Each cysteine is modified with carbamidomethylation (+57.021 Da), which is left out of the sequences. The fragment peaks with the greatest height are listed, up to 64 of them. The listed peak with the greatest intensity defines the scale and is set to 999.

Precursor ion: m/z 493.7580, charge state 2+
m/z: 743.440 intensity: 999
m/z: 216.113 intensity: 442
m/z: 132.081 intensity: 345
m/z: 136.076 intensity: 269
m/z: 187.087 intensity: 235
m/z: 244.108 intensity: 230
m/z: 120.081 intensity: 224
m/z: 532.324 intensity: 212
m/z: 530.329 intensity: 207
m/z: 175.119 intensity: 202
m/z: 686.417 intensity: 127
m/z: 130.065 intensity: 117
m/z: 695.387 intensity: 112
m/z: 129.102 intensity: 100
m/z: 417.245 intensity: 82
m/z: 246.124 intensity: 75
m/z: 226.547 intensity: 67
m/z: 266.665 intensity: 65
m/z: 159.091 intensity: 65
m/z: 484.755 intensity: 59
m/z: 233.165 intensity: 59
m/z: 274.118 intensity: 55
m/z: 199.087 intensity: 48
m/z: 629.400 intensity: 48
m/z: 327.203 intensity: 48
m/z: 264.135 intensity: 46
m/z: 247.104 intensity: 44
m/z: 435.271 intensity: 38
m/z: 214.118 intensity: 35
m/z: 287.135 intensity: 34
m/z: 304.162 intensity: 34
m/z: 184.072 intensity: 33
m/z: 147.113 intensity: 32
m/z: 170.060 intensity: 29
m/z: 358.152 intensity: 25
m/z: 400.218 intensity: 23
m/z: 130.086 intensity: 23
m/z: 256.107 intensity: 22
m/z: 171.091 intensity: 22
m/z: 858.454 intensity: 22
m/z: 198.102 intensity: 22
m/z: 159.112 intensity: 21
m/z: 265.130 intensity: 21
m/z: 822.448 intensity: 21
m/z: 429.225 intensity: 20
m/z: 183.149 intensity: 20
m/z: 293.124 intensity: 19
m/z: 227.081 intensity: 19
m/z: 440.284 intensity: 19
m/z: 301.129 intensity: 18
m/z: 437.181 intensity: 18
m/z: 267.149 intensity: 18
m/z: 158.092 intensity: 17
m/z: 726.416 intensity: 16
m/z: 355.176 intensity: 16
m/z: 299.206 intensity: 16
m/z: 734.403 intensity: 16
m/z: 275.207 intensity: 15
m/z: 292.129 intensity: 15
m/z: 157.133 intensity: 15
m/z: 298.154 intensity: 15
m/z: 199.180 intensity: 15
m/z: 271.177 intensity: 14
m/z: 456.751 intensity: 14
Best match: QYYPFLR (confidence 0.99)
Modifications: none
Elemental formula: C49H67N11O11
Theoretical neutral mass: 985.5022 Da
Precursor error: -0.7 ppm
Intensity explained: 25%
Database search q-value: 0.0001
Protein match: DUF2194 domain-containing protein (Ferpe_0917, H9UBY5)
Location: 657-663
Measured neutral mass: 985.501 Da
Order not fixed by the main ion series: F5-L6
Fragment assignments: 175.12 -> y1 +R | 435.27 -> y3 +FL | 532.32 -> y4 +P | 266.67 -> y4^2 | 695.39 -> y5 +Y | 858.45 -> y6 +Y | 292.13 -> b2 +QY | 158.09 -> y1-NH3 | 271.18 -> y2-NH3 | 274.12 -> b2-H2O | 437.18 -> b3-H2O | 264.14 -> a2 | 484.76 -> parent-H2O^2 | 120.08 -> immonium F | 136.08 -> immonium Y

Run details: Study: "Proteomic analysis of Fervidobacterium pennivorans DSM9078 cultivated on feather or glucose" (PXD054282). Sampled organism(s): Fervidobacterium pennivorans DSM 9078. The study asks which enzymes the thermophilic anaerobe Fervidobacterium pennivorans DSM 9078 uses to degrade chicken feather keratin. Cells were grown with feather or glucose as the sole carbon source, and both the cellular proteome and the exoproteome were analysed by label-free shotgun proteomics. Conditions of this sample: strain: DSM 9078; genome: CP003260. The digestion used trypsin. The mass spectrometer was Orbitrap Exploris 480.